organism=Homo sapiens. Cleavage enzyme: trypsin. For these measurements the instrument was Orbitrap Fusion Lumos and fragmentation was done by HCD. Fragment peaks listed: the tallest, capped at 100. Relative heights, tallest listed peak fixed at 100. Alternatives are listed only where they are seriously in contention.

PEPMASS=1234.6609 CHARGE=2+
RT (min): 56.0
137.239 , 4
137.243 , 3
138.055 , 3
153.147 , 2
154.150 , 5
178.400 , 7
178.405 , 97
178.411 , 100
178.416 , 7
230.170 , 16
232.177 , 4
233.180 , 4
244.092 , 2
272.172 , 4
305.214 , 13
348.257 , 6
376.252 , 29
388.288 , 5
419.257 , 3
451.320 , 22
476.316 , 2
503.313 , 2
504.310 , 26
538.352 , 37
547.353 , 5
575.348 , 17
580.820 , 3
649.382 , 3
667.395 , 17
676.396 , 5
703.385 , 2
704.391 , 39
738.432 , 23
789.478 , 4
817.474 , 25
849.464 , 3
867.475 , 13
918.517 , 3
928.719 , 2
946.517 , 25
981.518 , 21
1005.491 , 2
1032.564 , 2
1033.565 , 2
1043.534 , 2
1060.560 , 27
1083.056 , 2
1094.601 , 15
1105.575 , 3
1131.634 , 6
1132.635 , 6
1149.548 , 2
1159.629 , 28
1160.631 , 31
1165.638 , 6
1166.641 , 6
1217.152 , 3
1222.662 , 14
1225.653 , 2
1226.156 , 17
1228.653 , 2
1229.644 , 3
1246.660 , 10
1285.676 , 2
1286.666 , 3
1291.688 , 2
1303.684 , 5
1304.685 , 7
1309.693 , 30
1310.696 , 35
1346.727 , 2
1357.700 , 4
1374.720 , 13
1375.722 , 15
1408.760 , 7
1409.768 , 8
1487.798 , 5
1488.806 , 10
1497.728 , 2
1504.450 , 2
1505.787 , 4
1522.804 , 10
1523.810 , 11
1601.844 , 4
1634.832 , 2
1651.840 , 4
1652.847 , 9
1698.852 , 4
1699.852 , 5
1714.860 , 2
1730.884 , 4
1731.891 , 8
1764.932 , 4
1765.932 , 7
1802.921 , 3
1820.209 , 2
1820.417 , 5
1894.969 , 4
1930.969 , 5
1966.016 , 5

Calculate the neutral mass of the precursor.
Applying (m/z − 1.00728) × 2 yields 2467.307 Da.

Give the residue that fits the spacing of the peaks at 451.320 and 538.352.
The two peaks differ by 87.032; this matches serine (S), residue mass 87.032.

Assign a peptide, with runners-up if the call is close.
(+304.21)-AQAELENVSGALNEAESK(+304.21)
Confidence: 0.99

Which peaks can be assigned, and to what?
451.32 -> y1, 538.35 -> y2, 667.40 -> y3, 738.43 -> y4, 867.48 -> y5, 981.52 -> y6, 1094.60 -> y7, 1165.64 -> y8, 1222.66 -> y9, 1309.69 -> y10, 1408.76 -> y11, 1522.80 -> y12, 1651.84 -> y13, 1764.93 -> y14, 376.25 -> b1, 504.31 -> b2, 575.35 -> b3, 704.39 -> b4, 817.47 -> b5, 946.52 -> b6, 1060.56 -> b7, 1159.63 -> b8, 1246.66 -> b9, 1303.68 -> b10, 1374.72 -> b11, 1487.80 -> b12, 1601.84 -> b13, 1730.88 -> b14, 1930.97 -> b16, 649.38 -> y3-H2O, 849.46 -> y5-H2O, 1291.69 -> y10-H2O, 1505.79 -> y12-NH3, 1634.83 -> y13-NH3, 1043.53 -> b7-NH3, 1228.65 -> b9-H2O, 1229.64 -> b9-NH3, 1285.68 -> b10-H2O, 1286.67 -> b10-NH3, 1357.70 -> b11-NH3, 348.26 -> a1, 476.32 -> a2, 547.35 -> a3, 676.40 -> a4, 789.48 -> a5, 918.52 -> a6, 1032.56 -> a7, 1131.63 -> a8, 1346.73 -> a11, 1225.65 -> p-H2O^2, 1226.16 -> p-NH3^2, 244.09 -> internal-EN, 305.21 -> tag ion, 1033.57 -> a7 M+1, 1132.64 -> a8 M+1, 1160.63 -> b8 M+1, 1166.64 -> y8 M+1, 1304.69 -> b10 M+1, 1310.70 -> y10 M+1, 1375.72 -> b11 M+1, 1409.77 -> y11 M+1, 1523.81 -> y12 M+1, 1765.93 -> y14 M+1